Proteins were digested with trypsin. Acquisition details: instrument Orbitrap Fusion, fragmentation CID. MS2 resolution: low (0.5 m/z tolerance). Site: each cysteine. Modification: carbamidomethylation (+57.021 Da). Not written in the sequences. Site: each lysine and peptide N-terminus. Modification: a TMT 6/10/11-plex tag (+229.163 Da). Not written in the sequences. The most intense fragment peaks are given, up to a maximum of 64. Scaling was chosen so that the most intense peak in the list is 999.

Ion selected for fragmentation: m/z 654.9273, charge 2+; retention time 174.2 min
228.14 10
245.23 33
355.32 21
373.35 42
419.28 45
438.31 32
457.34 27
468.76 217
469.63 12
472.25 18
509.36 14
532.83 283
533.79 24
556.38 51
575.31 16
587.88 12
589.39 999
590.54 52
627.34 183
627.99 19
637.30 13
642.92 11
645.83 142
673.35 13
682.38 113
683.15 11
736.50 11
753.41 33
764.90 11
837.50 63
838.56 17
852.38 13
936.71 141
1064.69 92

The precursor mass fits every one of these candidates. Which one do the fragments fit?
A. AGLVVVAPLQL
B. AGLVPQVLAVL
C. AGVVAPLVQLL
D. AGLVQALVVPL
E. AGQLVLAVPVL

Answer: C
The b and y ion matches total 3 for A, 1 for B, 12 for C, 1 for D and 0 for E.

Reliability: 99%
Marked peaks:
245.23  y2
355.32  y3-H2O
373.35  y3
457.34  b3
556.38  b4
627.34  b5
645.83  prec-H2O++
682.38  y6
753.41  y7
837.50  b7
838.56  b7 isotope
936.71  b8
1064.69  b9